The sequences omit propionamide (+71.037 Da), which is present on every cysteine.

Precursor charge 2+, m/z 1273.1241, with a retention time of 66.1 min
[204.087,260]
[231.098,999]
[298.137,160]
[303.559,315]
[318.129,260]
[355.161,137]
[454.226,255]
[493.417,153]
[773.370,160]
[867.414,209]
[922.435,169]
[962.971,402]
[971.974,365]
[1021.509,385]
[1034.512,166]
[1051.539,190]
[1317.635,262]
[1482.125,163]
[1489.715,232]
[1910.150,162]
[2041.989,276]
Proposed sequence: VGPAEVENALAEHPAVAESAVVSSPD
P(correct): 90%
Runners-up: none
Mods: none; Calculated mass: 2544.2344 Da; Error: -0.3 ppm; Bonds covered: 8 of 25; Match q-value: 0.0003; Taxon: Bos taurus; Observed mass: 2544.234 Da; Peptide ends: one end was not made by the enzyme
Interpreted peaks: y2 = 231.098; int PAE = 298.137; y3 = 318.129; int GPAE = 355.161; b5 = 454.226; b9 = 867.414; b20-H2O^2 = 962.971; b20^2 = 971.974; b21^2 = 1021.509; b11-NH3 = 1034.512; b11 = 1051.539; b13 = 1317.635; b21 = 2041.989

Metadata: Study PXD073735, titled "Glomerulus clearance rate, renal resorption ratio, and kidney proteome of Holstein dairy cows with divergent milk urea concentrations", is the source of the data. Sampled organism(s): Bos taurus. Recorded for this sample: strain: German Holstein; material: kidney cortex and medulla; medium: total mixed ration, 15% crude protein. Enzyme used for proteolysis: trypsin. The instrument was Q Exactive HF.